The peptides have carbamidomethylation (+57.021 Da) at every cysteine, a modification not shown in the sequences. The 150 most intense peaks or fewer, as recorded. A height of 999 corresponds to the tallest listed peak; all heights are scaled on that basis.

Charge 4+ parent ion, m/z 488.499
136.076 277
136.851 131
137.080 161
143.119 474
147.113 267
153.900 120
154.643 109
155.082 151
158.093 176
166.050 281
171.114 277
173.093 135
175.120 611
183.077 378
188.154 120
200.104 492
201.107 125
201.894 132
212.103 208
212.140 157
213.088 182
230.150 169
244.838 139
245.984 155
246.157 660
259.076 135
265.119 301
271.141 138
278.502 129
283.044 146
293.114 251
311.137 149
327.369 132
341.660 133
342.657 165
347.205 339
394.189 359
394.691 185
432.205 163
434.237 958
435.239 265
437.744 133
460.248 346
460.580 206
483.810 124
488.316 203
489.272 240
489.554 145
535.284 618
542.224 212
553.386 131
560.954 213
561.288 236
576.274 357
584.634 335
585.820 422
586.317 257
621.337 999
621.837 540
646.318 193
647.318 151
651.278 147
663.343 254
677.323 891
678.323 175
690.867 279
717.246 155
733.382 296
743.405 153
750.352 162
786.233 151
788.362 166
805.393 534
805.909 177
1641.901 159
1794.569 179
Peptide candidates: {"AQAAGSSHASPSRPSPSTVR": "90%"}
Modifications: none
Chemical formula: C79H131N29O29
Explained intensity: 30%
Cleavages seen: 8 of 19
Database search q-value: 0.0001
Protein: Dystrobrevin (dtnba, A0A671V8V1)
Location: 490-509
Species: Sparus aurata
Residues the ladder does not order: A1-Q2, A4-S6, S10-R13, P14-V19
Peak labels:
621.337: y12^2
175.120: y1
621.837: y12^2 isotope
200.104: b2
585.820: y11^2
183.077: b2-NH3
460.248: y13^3
584.634: y18^3
733.382: y14^2
586.317: y11^2 isotope
561.288: y17^3 isotope
560.954: y17^3
460.580: y13^3 isotope
158.093: y1-NH3
743.405: y7
271.141: b3
201.107: b2 isotope
Probably mixed in: TKYEEM[+15.9949]QTSATR, charge 3, m/z 487.56; its peaks: b2 230.150, y3 347.205, y4 434.237, y5 535.284, y6 663.343

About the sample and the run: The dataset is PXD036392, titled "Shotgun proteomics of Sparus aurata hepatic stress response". Derived from Sparus aurata. Sample conditions: material: liver; trial: net handling; time: 45 days. The protease here was trypsin. Mass spectrometer used: Q Exactive.